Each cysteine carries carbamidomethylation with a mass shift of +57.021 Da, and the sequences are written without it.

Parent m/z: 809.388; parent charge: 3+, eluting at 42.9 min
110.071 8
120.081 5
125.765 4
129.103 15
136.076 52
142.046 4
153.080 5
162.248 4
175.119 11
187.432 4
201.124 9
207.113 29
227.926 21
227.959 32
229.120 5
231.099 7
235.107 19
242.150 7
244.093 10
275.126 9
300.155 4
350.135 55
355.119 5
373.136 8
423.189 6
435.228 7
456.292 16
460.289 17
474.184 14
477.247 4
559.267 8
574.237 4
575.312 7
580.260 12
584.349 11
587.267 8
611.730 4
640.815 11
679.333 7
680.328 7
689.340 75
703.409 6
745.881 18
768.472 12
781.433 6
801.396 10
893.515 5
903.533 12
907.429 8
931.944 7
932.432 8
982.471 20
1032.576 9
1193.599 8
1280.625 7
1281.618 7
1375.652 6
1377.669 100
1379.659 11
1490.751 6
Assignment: no reliable match
Precursor neutral mass: 2425.142 Da

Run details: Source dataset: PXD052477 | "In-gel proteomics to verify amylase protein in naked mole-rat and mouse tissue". The study's record names Mus musculus and Heterocephalus glaber. Conditions of this sample: extract: in-gel tryptic digest. Digest: trypsin. MS2 spectra: HCD, acquired on Orbitrap Exploris 480.